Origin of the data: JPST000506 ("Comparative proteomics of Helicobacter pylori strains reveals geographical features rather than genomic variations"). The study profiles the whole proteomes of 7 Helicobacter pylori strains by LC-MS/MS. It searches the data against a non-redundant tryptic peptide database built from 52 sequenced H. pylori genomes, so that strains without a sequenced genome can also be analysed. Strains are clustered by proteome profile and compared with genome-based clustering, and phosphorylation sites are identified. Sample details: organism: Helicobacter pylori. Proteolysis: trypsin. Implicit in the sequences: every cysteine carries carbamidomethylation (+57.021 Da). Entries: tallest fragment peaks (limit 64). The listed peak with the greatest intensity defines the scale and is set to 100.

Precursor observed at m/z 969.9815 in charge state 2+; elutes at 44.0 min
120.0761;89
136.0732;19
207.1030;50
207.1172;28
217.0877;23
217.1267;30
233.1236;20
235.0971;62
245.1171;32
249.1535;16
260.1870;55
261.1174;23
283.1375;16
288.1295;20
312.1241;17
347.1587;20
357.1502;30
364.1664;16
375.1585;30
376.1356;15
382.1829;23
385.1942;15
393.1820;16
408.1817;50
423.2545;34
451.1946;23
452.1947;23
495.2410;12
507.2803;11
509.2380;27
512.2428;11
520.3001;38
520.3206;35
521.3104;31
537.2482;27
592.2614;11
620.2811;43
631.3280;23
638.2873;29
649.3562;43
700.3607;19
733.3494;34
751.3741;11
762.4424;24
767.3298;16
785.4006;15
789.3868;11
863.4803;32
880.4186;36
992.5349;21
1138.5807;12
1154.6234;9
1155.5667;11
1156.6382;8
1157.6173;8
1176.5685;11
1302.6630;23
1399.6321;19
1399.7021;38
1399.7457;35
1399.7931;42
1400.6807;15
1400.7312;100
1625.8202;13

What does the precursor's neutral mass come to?
1937.948 Da, calculated as (m/z − 1.00728) × 2.

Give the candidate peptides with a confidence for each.
SFFSAPFYETIEPYLK (0.99)

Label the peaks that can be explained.
immonium Y: 136.0732
a2: 207.1172
y2: 260.1870
b3-H2O: 364.1664
b3: 382.1829
y3: 423.2545
b4-H2O: 451.1946
y4: 520.3206
y5-H2O: 631.3280
int. PFYET: 638.2873
y5: 649.3562
y11++: 700.3607
int. PFYETI: 751.3741
y6: 762.4424
y7: 863.4803
y8: 992.5349
y9-NH3: 1138.5807
y9: 1155.5667
y10: 1302.6630
y11: 1399.7021

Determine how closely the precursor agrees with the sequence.
The m/z should be 969.9798 in theory, so the error is +1.7 ppm.

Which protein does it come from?
L-seryl-tRNA(Sec) selenium transferase (selA, A0AAE7AM82, Helicobacter pylori), residues 35 to 50.

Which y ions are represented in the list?
y2, y3, y4, y5, y6, y7, y8, y9, y10 and y11.

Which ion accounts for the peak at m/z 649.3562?
The annotation at m/z 649.3562 is y5, which stands for the last 5 residues (EPYLK), charge 1+.